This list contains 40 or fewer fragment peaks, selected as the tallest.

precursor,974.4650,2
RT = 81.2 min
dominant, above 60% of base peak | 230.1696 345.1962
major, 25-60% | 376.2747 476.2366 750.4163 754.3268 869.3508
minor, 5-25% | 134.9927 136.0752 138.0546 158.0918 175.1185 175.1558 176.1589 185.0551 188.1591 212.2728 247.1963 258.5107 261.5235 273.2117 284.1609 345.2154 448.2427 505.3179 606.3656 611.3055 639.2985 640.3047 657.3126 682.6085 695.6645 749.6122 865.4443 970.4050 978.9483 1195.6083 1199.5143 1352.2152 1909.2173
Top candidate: [TMT6plex]-DMYN[Deamidated]DTLN[Deamidated]GSTEK[TMT6plex] (confident)
PTMs: a TMT 6/10/11-plex tag on the N-terminus, deamidation on N4, deamidation on N8 and a TMT 6/10/11-plex tag on K13 | Calculated monoisotopic mass: 1946.9185 Da | Bond coverage: 11 of 12 | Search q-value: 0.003 | Neutral mass: 1946.915 Da | Residues whose order the peaks leave open: G9-S10
Assigned peaks: 230.17 (whole tag), 345.20 (b1), 750.42 (y5), 754.33 (b4), 376.27 (y1), 869.35 (b5), 476.24 (b2), 611.31 (a3), 136.08 (imm. Y), 448.24 (a2), 865.44 (y6), 970.41 (b6), 639.30 (b3), 505.32 (y2), 606.37 (y3)

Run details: The analysed material came from Homo sapiens. Recorded for this sample: strain: KKU-213; material: biliary tract cancer cells; extract: whole proteome. The proteins underwent trypsin digestion. The mass spectrometer used for acquisition was Q Exactive.